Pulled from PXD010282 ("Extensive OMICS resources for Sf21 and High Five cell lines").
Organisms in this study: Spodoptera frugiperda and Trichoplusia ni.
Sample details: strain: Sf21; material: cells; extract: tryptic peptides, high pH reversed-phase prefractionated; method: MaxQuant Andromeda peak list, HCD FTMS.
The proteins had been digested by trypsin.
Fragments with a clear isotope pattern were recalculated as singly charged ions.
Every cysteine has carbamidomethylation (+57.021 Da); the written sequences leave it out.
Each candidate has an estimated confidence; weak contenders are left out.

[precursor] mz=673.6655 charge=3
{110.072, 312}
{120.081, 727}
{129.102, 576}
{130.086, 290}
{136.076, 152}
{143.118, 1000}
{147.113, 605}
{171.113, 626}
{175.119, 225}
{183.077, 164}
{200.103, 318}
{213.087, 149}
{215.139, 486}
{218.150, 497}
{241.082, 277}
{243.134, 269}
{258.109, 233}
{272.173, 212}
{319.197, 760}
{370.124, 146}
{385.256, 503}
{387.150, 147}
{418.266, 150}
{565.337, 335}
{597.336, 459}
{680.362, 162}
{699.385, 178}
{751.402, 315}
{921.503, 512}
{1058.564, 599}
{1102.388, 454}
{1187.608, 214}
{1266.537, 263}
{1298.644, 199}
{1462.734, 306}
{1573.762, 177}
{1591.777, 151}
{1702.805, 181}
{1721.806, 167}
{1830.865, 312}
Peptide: VAQEEFQEHGIADFVTAK - secure
Modified residues: none
Calculated monoisotopic mass: 2017.9745 Da
Share of listed intensity explained: 70%
Bonds covered: 13 of 17
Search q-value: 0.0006
Residues whose order the peaks leave open: V1-A2, Q3-E4, F6-Q7, G10-I11
Explained peaks: 147.113 y1, 218.150 y2, 319.197 y3, 418.266 y4, 565.337 y5, 680.362 y6, 751.402 y7, 921.503 y9, 1058.564 y10, 1187.608 y11, 1462.734 y13, 1591.777 y14, 171.113 b2, 129.102 y1-H2O, 130.086 y1-NH3, 1298.644 y12-NH3, 1573.762 y14-H2O, 1702.805 y15-H2O, 1830.865 y16-H2O, 143.118 a2, 200.103 int(AQ), 258.109 int(QE), 387.150 int(QEE), 110.072 imm(H), 120.081 imm(F)